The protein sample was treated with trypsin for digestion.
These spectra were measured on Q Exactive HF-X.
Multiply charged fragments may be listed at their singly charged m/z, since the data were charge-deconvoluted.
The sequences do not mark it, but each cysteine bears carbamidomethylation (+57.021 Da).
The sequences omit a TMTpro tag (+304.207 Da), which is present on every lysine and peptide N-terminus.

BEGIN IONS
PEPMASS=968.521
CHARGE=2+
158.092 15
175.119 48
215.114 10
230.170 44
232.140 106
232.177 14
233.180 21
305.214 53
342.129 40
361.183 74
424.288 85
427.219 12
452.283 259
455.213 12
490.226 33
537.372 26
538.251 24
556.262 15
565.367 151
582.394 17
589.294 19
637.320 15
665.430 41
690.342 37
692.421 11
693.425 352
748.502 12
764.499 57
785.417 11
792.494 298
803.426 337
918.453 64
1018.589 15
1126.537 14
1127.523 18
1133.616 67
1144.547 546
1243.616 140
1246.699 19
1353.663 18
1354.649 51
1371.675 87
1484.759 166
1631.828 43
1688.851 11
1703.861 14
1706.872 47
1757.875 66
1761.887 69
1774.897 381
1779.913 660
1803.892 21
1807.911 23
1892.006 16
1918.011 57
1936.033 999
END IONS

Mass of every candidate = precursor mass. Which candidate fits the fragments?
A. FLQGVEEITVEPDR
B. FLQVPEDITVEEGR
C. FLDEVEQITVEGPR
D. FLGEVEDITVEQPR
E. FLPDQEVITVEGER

B, sequence FLQVPEDITVEEGR. Count the b and y ions that match: 7 for A, 19 for B, 5 for C, 5 for D and 12 for E.

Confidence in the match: firm, 99%
Assigned peaks: {"158.092": "y1-NH3", "175.119": "y1", "215.114": "y2-NH3", "232.140": "y2", "305.214": "intact tag", "342.129": "internal-PED", "361.183": "y3", "424.288": "a1", "452.283": "b1", "455.213": "internal-PEDI", "490.226": "y4", "537.372": "a2", "556.262": "internal-PEDIT", "565.367": "b2", "589.294": "y5", "665.430": "a3", "690.342": "y6", "693.425": "b3", "764.499": "a4", "785.417": "y7-H2O", "792.494": "b4", "803.426": "y7", "918.453": "y8", "1018.589": "b6", "1126.537": "y10-H2O", "1127.523": "y10-NH3", "1133.616": "b7", "1144.547": "y10", "1243.616": "y11", "1246.699": "b8", "1353.663": "y12-H2O", "1354.649": "y12-NH3", "1371.675": "y12", "1484.759": "y13", "1936.033": "prec"}